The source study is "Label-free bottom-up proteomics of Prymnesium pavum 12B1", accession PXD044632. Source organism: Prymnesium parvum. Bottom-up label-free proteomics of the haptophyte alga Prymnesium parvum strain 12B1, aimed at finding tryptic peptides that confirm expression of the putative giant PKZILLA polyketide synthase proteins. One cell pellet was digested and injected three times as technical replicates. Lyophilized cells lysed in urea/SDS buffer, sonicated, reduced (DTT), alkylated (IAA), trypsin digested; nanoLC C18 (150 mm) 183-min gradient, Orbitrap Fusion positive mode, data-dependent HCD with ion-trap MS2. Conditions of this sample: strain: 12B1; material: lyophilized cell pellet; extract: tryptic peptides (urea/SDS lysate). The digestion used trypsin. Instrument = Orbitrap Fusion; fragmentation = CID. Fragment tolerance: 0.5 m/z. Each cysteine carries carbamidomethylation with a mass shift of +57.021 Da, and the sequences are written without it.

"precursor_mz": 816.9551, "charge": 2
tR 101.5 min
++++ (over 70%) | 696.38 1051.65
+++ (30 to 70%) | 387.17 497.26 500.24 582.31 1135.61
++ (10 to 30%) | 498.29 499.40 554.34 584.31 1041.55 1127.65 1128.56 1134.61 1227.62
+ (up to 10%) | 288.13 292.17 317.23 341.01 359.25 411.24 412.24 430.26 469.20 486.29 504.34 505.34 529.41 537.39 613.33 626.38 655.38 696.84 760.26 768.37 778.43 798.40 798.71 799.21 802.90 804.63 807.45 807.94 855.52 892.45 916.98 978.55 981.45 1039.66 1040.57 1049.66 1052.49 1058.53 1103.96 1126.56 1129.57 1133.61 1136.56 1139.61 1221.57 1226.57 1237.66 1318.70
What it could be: {"AGLPGWPVSLAPTAPAK": "near certain, 99%"}
PTMs: none; Formula: C77H121N19O20; Calculated mass: 1631.9035 Da; Share of listed intensity explained: 46%; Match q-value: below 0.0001; Protein match: Uncharacterized protein (AB1Y20_001817, A0AB34KDJ6)
Marked peaks: 1051.65 [y11]; 696.38 [y14 2+]; 582.31 [b6]; 1128.56 [b12-H2O]; 554.34 [a6]; 584.31 [y6]; 655.38 [y7]; 1049.66 [b11]; 1318.70 [b14]; 807.94 [p-H2O 2+]; 1129.57 [b12-H2O iso1]; 768.37 [y8]; 778.43 [b8]; 855.52 [y9]; 978.55 [b10]; 1052.49 [y11 iso1]; 1237.66 [y12]